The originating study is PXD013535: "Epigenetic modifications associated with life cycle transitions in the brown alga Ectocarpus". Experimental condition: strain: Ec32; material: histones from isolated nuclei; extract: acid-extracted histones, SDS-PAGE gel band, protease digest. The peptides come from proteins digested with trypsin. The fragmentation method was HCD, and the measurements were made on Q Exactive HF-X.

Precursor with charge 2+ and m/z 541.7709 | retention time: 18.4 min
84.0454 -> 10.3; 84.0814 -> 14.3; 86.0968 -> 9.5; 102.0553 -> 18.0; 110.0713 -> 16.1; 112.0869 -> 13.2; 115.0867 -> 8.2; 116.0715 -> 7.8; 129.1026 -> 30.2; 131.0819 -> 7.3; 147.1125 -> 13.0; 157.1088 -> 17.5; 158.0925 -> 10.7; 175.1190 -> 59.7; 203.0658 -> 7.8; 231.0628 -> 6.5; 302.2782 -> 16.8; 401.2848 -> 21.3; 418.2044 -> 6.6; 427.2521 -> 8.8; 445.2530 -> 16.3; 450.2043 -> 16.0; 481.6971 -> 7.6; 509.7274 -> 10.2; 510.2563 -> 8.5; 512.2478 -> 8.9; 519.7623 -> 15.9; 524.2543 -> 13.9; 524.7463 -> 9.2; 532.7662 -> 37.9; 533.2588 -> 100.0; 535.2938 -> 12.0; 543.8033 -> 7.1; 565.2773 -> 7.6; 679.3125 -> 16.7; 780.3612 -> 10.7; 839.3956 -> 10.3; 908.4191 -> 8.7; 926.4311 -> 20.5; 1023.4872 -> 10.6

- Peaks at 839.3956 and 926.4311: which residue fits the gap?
  The interval measures 87.0355 and matches serine (S), residue mass 87.0320.

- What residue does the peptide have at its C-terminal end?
  Residue: arginine (R).

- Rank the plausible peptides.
  RSSSFNTQR
Match confidence: near certain
Alternatives: none

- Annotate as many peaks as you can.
  84.0454 = imm. Q-NH3, 112.0869 = imm. R-NH3, 157.1088 = y1-H2O+, 158.0925 = y1-NH3+, 175.1190 = y1+, 418.2044 = b4+, 532.7662 = precursor-H2O++, 533.2588 = precursor-NH3++, 565.2773 = b5+, 679.3125 = b6+, 780.3612 = b7+, 839.3956 = y7+, 908.4191 = b8+, 926.4311 = y8+

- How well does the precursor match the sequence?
  The theoretical m/z is 541.7705, which gives an error of +0.7 ppm.

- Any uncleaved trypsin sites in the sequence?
  1 skipped, after R1.